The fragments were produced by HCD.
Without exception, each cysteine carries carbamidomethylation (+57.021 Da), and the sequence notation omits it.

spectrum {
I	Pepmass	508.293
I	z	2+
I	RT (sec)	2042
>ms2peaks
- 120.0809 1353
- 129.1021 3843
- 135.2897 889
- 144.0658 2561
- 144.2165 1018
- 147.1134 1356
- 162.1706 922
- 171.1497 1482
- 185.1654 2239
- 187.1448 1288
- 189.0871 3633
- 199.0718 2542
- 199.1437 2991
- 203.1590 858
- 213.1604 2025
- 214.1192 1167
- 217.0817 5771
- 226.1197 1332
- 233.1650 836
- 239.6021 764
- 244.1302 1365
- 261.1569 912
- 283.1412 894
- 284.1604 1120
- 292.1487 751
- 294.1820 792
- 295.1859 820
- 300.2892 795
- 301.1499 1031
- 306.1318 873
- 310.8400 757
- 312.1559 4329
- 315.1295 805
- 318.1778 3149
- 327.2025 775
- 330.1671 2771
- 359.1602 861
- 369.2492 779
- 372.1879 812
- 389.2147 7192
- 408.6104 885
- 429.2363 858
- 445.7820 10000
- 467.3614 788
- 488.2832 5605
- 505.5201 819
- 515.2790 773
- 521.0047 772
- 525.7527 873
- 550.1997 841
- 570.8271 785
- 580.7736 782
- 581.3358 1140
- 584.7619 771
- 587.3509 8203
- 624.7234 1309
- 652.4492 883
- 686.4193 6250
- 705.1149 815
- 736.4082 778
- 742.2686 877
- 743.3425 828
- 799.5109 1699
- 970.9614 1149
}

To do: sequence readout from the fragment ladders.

The precursor has m/z 508.293 and charge 2+, which gives a neutral mass of 1014.571 Da.

We read the y series from the C-terminus, starting from water plus a proton (19.018):
y1 147.1134: +128.0956 = K
y2 261.1569: +114.0435 = N
y3 318.1778: +57.0209 = G
y4 389.2147: +71.0369 = A
y5 488.2832: +99.0685 = V
y6 587.3509: +99.0677 = V
y7 686.4193: +99.0684 = V
y8 799.5109: +113.0916 = L/I
Subtracting the last y ion from MH+: 216.07 = tentatively D + T, or E + S, order unknown

b ions read from the N-terminal end; the starting point is a proton (1.007):
b2 217.0817: +216.0744 = tentatively D + T, or E + S, order unknown
b3 330.1671: +113.0854 = L/I
b4 429.2363: +99.0692 = V

Together the steps give [gap 216.0744]LVVVAGNK, with each open stretch written as its mass. L = Leu or Ile.

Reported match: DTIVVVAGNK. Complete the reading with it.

DT weighs 216.075, for the gap of 216.0744.
Calculated mass 1014.571 Da; observed 1014.571 Da.

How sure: 99%
Fragment assignments: 587.3509 y6, 389.2147 y4, 686.4193 y7, 217.0817 b2, 488.2832 y5, 312.1559 b3-H2O, 129.1021 y1-H2O, 189.0871 a2, 318.1778 y3, 199.1437 int. VV, 330.1671 b3, 199.0718 b2-H2O, 185.1654 int. IV-CO, 213.1604 int. IV, 799.5109 y8, 171.1497 int. VV-CO, 244.1302 y2-NH3, 147.1134 y1, 301.1499 y3-NH3, 261.1569 y2, 429.2363 b4, 372.1879 y4-NH3, 294.1820 y6++, 369.2492 int. VVVA, 327.2025 int. VVAG